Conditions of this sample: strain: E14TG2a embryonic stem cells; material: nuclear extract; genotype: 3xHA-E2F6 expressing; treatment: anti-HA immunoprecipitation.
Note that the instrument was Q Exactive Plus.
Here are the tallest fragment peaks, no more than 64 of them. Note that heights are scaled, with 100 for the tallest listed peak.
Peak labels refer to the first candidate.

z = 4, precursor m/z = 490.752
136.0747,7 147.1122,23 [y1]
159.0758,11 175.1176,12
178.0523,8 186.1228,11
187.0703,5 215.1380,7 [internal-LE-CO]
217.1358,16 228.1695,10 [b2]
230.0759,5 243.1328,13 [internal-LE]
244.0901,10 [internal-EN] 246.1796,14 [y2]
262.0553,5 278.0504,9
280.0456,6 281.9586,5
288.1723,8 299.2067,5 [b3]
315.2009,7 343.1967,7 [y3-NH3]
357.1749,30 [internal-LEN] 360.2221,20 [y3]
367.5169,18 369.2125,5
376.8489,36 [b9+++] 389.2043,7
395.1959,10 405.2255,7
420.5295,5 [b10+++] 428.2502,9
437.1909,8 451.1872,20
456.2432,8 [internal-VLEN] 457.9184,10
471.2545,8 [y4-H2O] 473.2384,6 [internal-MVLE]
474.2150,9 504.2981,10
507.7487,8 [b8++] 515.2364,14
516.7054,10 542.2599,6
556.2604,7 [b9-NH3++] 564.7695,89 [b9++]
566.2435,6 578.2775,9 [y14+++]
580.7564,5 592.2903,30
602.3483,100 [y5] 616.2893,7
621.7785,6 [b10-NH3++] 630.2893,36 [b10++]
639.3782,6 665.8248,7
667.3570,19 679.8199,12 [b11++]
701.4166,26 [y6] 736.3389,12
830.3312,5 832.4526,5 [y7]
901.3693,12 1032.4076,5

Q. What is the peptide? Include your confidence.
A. VKAFDRHC[Carbamidomethyl]NMVLENVK
Conf.: 0.99

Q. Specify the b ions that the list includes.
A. b2, b3, b8, b9, b10 and b11.

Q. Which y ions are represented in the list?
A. y1, y2, y3, y5, y6, y7 and y14.

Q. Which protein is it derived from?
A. Small nuclear ribonucleoprotein Sm D2 (Snrpd2, P62317), residues 56 to 71.